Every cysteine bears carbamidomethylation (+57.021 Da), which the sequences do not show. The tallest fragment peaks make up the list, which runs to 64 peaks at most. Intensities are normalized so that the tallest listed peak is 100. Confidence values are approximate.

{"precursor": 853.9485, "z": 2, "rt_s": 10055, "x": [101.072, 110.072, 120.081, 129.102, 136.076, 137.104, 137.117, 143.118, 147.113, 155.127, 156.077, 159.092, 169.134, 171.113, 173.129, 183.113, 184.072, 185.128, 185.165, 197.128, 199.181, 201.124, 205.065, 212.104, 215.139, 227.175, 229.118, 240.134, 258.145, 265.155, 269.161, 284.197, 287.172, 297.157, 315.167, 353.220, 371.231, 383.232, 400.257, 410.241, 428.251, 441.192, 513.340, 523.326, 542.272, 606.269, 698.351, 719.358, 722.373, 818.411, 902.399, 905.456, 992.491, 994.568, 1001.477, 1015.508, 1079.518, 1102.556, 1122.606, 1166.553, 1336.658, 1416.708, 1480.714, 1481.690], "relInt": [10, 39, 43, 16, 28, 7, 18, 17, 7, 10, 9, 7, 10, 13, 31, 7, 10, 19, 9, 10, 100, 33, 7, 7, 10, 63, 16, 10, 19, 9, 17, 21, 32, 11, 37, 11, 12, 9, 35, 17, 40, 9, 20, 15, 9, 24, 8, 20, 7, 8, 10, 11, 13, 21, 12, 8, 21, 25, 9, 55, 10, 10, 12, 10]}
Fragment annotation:
265.16	y2 +VF
606.27	y5 +HGM[Oxidation]
719.36	y6 +L
905.46	y8 +SV
992.49	y9 +S
1079.52	y10 +S
1166.55	y11 +S
1336.66	y13 +GI
1480.71	y15 +GS
227.18	b2 +IL
284.20	b3 +G
371.23	b4 +S
428.25	b5 +G
542.27	y5-CH4SO
1102.56	y11-CH4SO
1416.71	y15-CH4SO
353.22	b4-H2O
410.24	b5-H2O
523.33	b6-H2O
199.18	a2
400.26	a5
143.12	int(LG-CO)
171.11	int(LG)
173.13	int(IS-CO)
183.11	int(IS-H2O)
201.12	int(IS)
205.07	int(GM[Oxidation])
240.13	int(LGS-H2O)
258.15	int(LGS)
315.17	int(LGSG)
441.19	int(HGM[Oxidation]V)
110.07	imm(H)
120.08	imm(F)
Proposed peptide: ILGSGISSSSVLHGM[Oxidation]VF (99%)
Mods: oxidation on M15; Theoretical neutral mass: 1705.8709 Da; Error: +6.8 ppm; Intensity explained: 67%; Organism: Homo sapiens; Residues the ladder does not order: S10-V11, H13-M15, V16-F17

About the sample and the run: Sample from Homo sapiens. Sample details: material: formalin-fixed paraffin-embedded tumor tissue; clinical group: diffuse large B-cell lymphoma; mixed: patient tumor and super-SILAC cell line standard; extract: tryptic peptides, strong anion exchange fractionation. The peptide ions were fragmented by HCD.